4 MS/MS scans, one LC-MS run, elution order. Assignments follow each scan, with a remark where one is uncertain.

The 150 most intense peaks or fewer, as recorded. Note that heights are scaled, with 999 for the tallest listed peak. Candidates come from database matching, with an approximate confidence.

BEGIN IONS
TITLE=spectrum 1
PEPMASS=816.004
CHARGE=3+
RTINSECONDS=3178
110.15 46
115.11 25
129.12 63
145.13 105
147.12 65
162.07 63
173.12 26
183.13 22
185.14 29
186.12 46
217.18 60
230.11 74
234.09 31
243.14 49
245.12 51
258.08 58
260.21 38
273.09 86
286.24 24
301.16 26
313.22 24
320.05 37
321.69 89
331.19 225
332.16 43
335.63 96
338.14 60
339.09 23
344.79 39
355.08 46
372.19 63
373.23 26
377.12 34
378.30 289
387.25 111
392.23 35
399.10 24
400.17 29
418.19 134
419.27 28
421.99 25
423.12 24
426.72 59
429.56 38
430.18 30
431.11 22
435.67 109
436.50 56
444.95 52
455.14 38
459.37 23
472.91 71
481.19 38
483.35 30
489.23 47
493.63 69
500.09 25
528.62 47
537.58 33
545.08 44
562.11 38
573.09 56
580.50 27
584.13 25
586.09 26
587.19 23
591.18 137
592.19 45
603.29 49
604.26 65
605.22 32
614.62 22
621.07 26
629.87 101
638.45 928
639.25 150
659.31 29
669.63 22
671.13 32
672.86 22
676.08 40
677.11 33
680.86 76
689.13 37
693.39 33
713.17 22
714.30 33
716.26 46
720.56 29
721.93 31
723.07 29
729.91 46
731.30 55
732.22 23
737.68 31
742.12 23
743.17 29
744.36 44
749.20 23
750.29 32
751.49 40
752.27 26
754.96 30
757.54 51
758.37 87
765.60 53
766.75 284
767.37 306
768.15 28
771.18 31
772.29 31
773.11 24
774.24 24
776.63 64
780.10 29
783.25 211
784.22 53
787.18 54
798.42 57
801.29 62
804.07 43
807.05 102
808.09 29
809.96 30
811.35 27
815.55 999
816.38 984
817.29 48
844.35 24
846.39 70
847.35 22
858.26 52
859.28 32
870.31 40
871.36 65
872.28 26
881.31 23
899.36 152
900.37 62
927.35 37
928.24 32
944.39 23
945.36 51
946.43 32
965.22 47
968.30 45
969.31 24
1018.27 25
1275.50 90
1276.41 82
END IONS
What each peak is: 147.12 (y1 +K); 234.09 (y2 +S); 331.19 (y3 +P); 418.19 (y4 +S); 489.23 (y5 +A); 603.29 (y6 +N); 846.39 (y8 +DQ); 1275.50 (y12); 638.45 (y12++); 338.14 (b3 +HEA); 689.13 (b6 +PS[Phospho]S); 899.36 (b8 +PI); 313.22 (y3-H2O); 591.18 (b6-H3PO4); 758.37 (a7); 783.25 (prec-H3PO4+++); 419.27 (y4 13C); 592.19 (b6-H3PO4 13C); 847.35 (y8 13C); 900.37 (b8 13C); 1276.41 (y12 13C)
Potential peptides:
1) HEAPS[Phospho]SPISGQPC[Carbamidomethyl]GDDQNASPSK: 65%
2) HEAPSS[Phospho]PLSGQPC[Carbamidomethyl]GDDQNASPSK: 25%
3) HEAPS[Phospho]SPLSGQPC[Carbamidomethyl]GDDQNASPSK: 10%

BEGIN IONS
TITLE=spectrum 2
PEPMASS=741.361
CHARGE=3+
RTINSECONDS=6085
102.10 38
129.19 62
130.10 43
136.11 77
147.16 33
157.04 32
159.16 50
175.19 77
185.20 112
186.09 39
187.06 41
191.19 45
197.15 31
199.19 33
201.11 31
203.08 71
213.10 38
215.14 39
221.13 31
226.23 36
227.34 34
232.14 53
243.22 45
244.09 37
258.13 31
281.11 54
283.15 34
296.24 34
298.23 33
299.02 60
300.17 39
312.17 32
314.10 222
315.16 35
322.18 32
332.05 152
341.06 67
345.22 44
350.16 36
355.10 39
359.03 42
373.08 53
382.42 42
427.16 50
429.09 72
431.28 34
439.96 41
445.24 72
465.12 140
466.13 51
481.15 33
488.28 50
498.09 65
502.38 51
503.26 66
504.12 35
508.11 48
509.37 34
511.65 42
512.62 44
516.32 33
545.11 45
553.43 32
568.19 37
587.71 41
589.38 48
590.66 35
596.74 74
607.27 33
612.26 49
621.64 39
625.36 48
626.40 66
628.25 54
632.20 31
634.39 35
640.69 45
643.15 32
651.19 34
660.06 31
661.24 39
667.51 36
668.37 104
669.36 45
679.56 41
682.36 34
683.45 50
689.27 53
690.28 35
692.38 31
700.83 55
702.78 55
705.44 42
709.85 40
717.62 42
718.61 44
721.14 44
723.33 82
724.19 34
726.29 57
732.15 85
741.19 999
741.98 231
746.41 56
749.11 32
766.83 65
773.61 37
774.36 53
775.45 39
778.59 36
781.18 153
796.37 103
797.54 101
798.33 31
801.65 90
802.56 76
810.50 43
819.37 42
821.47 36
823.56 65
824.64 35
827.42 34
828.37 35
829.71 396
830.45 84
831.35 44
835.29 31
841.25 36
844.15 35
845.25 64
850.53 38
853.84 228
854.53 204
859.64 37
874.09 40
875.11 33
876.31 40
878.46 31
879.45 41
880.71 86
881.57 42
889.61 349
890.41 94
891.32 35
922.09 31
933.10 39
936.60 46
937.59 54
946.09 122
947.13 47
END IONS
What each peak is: 175.19 (y1 +R); 232.14 (y2 +G); 345.22 (y3 +L); 668.37 (y5 +C[Carbamidomethyl]Y); 796.37 (y6 +Q); 746.41 (y11++); 810.50 (y12++ +Q); 853.84 (y13++ +S); 889.61 (y14++ +A); 946.09 (y15++ +L); 203.08 (b2 +DS); 332.05 (b3 +E); 445.24 (b4 +L); 314.10 (b3-H2O); 136.11 (imm. Y); 159.16 (imm. W); 669.36 (y5 13C)
Potential peptides:
1) DSELASQNK[Carbamidomethyl]PLWQC[Carbamidomethyl]YLGR: 70%
2) another sequence or form: 30%

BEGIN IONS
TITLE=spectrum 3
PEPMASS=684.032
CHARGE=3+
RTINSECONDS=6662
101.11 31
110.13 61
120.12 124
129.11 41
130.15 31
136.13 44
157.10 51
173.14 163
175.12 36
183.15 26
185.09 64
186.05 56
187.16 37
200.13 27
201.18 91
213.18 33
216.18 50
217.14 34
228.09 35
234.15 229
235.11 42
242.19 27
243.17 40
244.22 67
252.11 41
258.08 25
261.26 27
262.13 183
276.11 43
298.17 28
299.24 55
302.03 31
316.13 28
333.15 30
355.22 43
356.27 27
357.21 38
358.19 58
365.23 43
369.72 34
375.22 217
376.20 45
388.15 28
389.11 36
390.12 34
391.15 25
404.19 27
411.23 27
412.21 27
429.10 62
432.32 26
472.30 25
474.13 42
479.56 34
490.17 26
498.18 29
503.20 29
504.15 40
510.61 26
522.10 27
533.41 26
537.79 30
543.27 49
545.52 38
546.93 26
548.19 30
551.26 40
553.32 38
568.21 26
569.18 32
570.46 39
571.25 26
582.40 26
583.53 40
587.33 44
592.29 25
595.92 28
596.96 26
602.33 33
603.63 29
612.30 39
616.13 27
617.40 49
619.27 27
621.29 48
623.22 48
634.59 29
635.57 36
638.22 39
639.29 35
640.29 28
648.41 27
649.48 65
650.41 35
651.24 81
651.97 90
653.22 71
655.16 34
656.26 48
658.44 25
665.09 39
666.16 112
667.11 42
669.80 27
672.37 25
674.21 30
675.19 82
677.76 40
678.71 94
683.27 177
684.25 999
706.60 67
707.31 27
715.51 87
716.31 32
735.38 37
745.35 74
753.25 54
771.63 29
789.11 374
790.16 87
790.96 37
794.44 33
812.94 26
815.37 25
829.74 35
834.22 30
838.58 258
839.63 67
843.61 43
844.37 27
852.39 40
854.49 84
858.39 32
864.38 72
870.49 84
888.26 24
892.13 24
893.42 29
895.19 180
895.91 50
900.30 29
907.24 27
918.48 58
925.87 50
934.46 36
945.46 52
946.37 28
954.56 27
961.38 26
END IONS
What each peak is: 244.22 (y2 +PK); 358.19 (y3 +N); 543.27 (y4 +K[Carbamidomethyl]); 674.21 (y5 +M); 745.35 (y6 +A); 858.39 (y7 +I); 945.46 (y8 +S); 537.79 (y9++ +E); 587.33 (y10++ +V); 715.51 (y13++ +QGA); 789.11 (y14++ +F); 838.58 (y15++ +V); 895.19 (y16++ +L); 262.13 (b2 +NF); 375.22 (b3 +L); 474.13 (b4 +V); 621.29 (b5 +F); 357.21 (b3-H2O); 234.15 (a2); 120.12 (imm. F); 376.20 (b3 13C); 946.37 (y8 13C)
Potential peptides:
1) NFLVFQGAVESIAMK[Carbamidomethyl]NPK: 75%
2) another sequence or form: 25%

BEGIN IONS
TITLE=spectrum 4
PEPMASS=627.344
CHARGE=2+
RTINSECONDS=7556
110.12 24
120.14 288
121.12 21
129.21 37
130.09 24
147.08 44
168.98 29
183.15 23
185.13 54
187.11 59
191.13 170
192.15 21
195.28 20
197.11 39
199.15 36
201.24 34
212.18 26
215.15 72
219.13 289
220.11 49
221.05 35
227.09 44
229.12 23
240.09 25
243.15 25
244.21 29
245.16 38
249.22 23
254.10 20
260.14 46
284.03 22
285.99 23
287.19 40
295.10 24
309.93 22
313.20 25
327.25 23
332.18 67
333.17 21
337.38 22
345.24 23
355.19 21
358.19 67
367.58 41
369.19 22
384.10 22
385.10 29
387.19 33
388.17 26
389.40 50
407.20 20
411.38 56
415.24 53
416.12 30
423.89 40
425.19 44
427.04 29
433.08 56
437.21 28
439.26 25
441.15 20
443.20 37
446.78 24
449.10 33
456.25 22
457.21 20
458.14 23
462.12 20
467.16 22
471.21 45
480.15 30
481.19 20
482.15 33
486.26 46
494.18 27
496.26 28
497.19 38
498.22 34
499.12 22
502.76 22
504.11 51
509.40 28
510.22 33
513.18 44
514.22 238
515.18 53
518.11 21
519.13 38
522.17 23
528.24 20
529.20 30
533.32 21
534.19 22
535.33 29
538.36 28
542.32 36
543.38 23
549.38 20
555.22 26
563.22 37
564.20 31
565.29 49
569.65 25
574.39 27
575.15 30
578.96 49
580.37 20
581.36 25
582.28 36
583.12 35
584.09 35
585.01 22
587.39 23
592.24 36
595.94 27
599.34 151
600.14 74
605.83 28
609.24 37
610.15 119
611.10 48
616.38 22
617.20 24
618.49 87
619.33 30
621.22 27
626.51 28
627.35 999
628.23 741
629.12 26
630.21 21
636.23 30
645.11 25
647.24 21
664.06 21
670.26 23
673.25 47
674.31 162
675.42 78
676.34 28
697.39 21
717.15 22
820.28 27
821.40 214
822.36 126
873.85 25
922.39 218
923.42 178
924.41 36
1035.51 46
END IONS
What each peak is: 147.08 (y1 +K); 260.14 (y2 +I); 674.31 (y6); 821.40 (y7 +F); 411.38 (y7++); 922.39 (y8 +T); 1035.51 (y9 +L); 219.13 (b2 +FA); 332.18 (b3 +L); 580.37 (b5 +TF); 243.15 (y2-NH3); 486.26 (y4-H2O); 415.24 (b4-H2O); 191.13 (a2); 618.49 (prec-H2O++); 675.42 (y6 13C); 822.36 (y7 13C)
Potential peptides:
1) FALTFGLDQ[Deamidated]IK: 50%
2) FALTFGLDQ[Deamidated]LK: 50%

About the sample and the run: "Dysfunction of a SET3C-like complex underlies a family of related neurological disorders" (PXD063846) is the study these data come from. The specimen is from Mus musculus. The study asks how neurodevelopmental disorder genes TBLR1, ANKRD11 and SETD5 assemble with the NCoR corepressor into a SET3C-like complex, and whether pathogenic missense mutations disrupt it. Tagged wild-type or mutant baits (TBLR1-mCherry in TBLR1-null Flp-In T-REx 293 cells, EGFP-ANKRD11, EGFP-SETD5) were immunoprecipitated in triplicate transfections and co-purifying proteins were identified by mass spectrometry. Immunoprecipitation of tagged baits from transfected human 293 cells; in-gel or FASP trypsin digestion; nanoLC on 50 cm EASY-Spray C18 column, 190 min gradient; Orbitrap Fusion Lumos DDA or Orbitrap Exploris 480 DIA; MaxQuant. The sample: material: cells; treatment: bait: wild-type EGFP-ANKRD11. Proteolysis was carried out with trypsin. Peptide fragmentation: HCD. Fragment m/z values are accurate only to about 0.5.